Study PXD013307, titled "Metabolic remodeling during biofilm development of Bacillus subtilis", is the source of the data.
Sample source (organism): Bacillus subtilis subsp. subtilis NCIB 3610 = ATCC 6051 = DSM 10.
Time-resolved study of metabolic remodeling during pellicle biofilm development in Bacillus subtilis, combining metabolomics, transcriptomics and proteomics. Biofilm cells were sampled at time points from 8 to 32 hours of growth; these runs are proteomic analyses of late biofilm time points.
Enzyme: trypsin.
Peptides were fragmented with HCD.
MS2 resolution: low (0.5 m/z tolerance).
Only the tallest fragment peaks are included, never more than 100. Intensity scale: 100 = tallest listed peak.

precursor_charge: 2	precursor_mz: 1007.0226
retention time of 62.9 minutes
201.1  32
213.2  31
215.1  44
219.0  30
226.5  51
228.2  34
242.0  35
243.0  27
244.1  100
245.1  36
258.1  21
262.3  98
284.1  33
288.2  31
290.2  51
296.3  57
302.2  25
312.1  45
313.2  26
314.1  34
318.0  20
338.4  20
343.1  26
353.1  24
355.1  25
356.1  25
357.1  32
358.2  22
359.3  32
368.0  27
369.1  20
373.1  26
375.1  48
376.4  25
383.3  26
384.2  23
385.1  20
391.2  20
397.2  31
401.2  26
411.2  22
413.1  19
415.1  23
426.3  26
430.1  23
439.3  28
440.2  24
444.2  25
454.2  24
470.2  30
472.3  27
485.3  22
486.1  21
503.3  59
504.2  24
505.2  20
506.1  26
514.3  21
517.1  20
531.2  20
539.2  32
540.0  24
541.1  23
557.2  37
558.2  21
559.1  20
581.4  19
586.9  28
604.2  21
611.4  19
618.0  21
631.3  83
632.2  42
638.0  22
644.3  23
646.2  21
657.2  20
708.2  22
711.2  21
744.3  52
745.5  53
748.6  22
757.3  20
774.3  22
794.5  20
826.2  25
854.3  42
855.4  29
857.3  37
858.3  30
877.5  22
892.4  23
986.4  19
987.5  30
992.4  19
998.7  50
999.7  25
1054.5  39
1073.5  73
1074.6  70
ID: LTVSSSMSFSELIQQISR
Confidence: near certain
Next best: none in contention
Mods: none
Chemical formula: C86H145N23O30S
Calculated monoisotopic mass: 2012.0248 Da
Explained intensity: 24%
Backbone bonds with an ion: 11 of 17
Protein: Dimodular nonribosomal peptide synthase (dhbF, P45745)
Protein's organism: Bacillus subtilis
Order not shown by the fragments: L1-T2, S5-F9, S17-R18
Fragment ions: 215.1 [b2], 262.3 [y2], 314.1 [b3], 373.1 [a4], 375.1 [y3], 401.2 [b4], 470.2 [b5-18], 503.3 [y4], 504.2 [y4 M+1], 557.2 [b6-18], 631.3 [y5], 632.2 [y5 M+1], 744.3 [y6], 857.3 [y7], 986.4 [y8], 1073.5 [y9]